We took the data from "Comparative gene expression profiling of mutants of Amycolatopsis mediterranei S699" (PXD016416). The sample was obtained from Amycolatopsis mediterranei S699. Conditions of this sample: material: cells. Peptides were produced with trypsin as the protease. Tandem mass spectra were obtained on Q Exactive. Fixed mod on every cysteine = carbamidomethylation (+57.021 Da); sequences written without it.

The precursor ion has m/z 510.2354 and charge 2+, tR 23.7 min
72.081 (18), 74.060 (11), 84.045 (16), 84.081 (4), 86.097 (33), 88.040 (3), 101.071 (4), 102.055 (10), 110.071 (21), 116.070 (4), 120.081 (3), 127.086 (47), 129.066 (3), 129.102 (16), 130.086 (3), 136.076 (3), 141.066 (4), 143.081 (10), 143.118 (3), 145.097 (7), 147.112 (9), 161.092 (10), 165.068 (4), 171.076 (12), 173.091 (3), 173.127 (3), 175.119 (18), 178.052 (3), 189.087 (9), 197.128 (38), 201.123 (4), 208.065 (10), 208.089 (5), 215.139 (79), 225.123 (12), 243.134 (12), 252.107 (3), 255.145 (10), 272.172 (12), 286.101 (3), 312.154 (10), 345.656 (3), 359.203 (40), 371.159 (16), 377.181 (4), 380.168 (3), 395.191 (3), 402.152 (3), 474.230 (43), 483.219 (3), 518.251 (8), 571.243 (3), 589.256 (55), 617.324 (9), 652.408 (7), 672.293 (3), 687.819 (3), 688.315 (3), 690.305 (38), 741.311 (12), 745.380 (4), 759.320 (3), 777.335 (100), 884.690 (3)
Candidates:
  ELSTDDSPR, high, 99%
Modified residues: none
Theoretical neutral mass: 1018.4567 Da
Share of listed intensity explained: 65%
Backbone bonds with an ion: 7 of 8
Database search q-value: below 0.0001
Species: Amycolatopsis mediterranei
Order not shown by the fragments: E1-L2
Assignments: 175.12 is y(1) +R, 272.17 is y(2) +P, 359.20 is y(3) +S, 474.23 is y(4) +D, 589.26 is y(5) +D, 690.31 is y(6) +T, 345.66 is y(6)++, 777.34 is y(7) +S, 243.13 is b(2) +EL, 255.15 is y(2)-NH3, 571.24 is y(5)-H2O, 672.29 is y(6)-H2O, 759.32 is y(7)-H2O, 380.17 is y(7)-H2O++, 225.12 is b(2)-H2O, 312.15 is b(3)-H2O, 102.06 is a(1), 215.14 is a(2), 161.09 is int ST-CO, 171.08 is int ST-H2O, 173.13 is int LS-CO, 189.09 is int ST, 201.12 is int LS, 74.06 is Imm-T, 84.05 is Imm-E-H2O, 86.10 is Imm-L/I, 88.04 is Imm-D